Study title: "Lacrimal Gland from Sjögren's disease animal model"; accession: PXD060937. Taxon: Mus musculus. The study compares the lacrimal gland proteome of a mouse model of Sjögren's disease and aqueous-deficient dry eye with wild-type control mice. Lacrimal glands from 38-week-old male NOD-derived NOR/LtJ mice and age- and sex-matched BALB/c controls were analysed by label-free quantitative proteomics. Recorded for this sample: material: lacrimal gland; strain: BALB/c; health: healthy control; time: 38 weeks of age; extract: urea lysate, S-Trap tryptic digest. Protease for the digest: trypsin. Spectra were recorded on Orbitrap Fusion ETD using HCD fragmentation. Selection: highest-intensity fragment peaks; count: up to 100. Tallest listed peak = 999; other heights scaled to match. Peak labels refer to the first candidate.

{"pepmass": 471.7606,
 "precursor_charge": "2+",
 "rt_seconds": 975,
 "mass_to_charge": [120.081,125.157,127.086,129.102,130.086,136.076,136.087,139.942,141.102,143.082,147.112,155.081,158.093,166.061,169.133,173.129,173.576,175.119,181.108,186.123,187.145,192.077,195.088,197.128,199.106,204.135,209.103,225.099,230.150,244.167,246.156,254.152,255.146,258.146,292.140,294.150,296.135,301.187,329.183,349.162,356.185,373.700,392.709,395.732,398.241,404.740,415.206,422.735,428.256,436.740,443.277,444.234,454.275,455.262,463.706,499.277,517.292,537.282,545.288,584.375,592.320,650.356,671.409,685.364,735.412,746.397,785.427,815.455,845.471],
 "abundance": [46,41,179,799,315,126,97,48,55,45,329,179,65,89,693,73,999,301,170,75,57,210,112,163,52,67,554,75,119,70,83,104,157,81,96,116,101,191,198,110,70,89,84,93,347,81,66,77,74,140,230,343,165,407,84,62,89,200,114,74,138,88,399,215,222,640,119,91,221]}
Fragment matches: {"y1": 147.11, "y2": 204.14, "y3": 301.19, "y4": 398.24, "y5": 455.26, "y6": 592.32, "y8": 746.40, "y8^2+": 373.70, "y9": 845.47, "b2": 197.13, "b3": 254.15, "b6": 545.29, "y1-H2O": 129.10, "y1-NH3": 130.09, "y2-H2O": 186.12, "a2": 169.13, "a6": 517.29, "int GPH": 292.14, "int GPHG": 349.16}
Call: PVGPHGPPGK
Confidence: 0.99
Mods: none | Calculated monoisotopic mass: 941.5083 Da | Error: -1.8 ppm | Bonds covered: 9 of 9 | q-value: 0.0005 | Source protein: Collagen alpha-1(III) chain (Col3a1, P08121) | Position in protein: 1140-1149 | Protein's organism: Mus musculus | Observed mass: 941.507 Da | Cleavage: one end was not made by the enzyme | Stretches of unproven order: none